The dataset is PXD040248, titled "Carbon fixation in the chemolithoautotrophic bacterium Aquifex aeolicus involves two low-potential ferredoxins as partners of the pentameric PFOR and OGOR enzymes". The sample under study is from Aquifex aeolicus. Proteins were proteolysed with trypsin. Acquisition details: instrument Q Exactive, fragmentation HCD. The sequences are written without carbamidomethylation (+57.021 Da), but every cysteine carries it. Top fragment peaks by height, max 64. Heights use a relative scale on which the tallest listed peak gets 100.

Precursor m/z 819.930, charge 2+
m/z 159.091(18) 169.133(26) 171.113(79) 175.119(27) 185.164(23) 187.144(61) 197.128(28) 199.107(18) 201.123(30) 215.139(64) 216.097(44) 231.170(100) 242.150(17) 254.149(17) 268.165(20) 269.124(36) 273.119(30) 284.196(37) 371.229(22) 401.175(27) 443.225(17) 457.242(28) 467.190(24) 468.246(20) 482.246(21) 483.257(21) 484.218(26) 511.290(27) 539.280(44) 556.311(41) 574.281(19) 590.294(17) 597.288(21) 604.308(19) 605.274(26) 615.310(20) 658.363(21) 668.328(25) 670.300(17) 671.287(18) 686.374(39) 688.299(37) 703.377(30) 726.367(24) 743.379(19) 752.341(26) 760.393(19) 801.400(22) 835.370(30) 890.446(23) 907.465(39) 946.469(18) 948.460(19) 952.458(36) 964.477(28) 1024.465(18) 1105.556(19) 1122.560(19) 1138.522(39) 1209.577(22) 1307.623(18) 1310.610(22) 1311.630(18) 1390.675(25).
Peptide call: VALSNAFGFGGTNATLV (prob. 0.99)
Molecular formula: C74H115N19O23
Theoretical neutral mass: 1637.8413 Da
Explained intensity: 36%
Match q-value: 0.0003
Protein match: 3-oxoacyl-[acyl-carrier-protein] synthase 2 (fabF, O67612)
Taxon: Aquifex aeolicus
Termini: one end was not made by the enzyme
Order taken from the database: V1-A2, N5-A6, G11-T12, N13-A14, L16-V17
Interpreted peaks: b2 (171.113), int. GGT (216.097), y2 (231.170), int. SNA (273.119), b3 (284.196), b4 (371.229), b5-NH3 (468.246), b6-NH3 (539.280), b6 (556.311), b7 (703.377), b8-NH3 (743.379), b8 (760.393), b9-NH3 (890.446), b9 (907.465), b10-H2O (946.469), b10 (964.477), b12 (1122.560), b14 (1307.623), b15-H2O (1390.675)